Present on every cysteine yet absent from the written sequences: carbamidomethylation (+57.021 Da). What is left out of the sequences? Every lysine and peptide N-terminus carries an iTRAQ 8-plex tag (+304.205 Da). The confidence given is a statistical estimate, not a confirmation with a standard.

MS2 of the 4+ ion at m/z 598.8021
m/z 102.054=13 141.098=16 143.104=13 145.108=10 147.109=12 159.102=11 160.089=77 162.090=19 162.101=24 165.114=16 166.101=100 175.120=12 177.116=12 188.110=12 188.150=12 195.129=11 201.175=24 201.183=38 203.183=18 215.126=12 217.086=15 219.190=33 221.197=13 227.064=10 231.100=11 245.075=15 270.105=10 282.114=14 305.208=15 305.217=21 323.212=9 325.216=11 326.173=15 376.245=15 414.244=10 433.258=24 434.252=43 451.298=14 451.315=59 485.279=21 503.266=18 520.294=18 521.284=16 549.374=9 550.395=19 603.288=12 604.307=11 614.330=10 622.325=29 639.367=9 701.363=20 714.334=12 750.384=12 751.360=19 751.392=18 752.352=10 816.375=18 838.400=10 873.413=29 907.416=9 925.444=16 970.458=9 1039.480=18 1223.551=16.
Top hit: ESTESSNTTIEDEDVK
P(correct): 0.99
Matched intensity: 25%
Backbone bonds with an ion: 9 of 15
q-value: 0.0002
From protein: calcium/calmodulin-dependent protein kinase (CAMK2D, A0ABI7XFW5)
Location: 363-378
Observed mass: 2391.179 Da
Order taken from the database: T8-D14
Explained peaks:
m/z 102.054=13[imm. E] 141.098=16[unassigned] 143.104=13[unassigned] 145.108=10[unassigned] 147.109=12[unassigned] 159.102=11[unassigned] 160.089=77[unassigned] 162.090=19[unassigned] 162.101=24[unassigned] 165.114=16[unassigned] 166.101=100[unassigned] 175.120=12[unassigned] 177.116=12[unassigned] 188.110=12[unassigned] 188.150=12[unassigned] 195.129=11[unassigned] 201.175=24[unassigned] 201.183=38[unassigned] 203.183=18[unassigned] 215.126=12[unassigned] 217.086=15[unassigned] 219.190=33[unassigned] 221.197=13[unassigned] 227.064=10[unassigned] 231.100=11[unassigned] 245.075=15[unassigned] 270.105=10[unassigned] 282.114=14[unassigned] 305.208=15[whole tag] 305.217=21[unassigned] 323.212=9[unassigned] 325.216=11[unassigned] 326.173=15[unassigned] 376.245=15[unassigned] 414.244=10[unassigned] 433.258=24[unassigned] 434.252=43[b_1] 451.298=14[unassigned] 451.315=59[y_1] 485.279=21[unassigned] 503.266=18[b_2-H2O] 520.294=18[unassigned] 521.284=16[b_2] 549.374=9[unassigned] 550.395=19[y_2] 603.288=12[unassigned] 604.307=11[unassigned] 614.330=10[unassigned] 622.325=29[b_3] 639.367=9[unassigned] 701.363=20[unassigned] 714.334=12[unassigned] 750.384=12[unassigned] 751.360=19[unassigned] 751.392=18[b_4] 752.352=10[unassigned] 816.375=18[unassigned] 838.400=10[b_5] 873.413=29[unassigned] 907.416=9[b_6-H2O] 925.444=16[b_6] 970.458=9[unassigned] 1039.480=18[b_7] 1223.551=16[b_9-H2O].

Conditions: The specimen is from Felis catus. Sample details: time: 7 days post-infection. Proteolysis was carried out with trypsin. The spectra were recorded on TripleTOF 5600.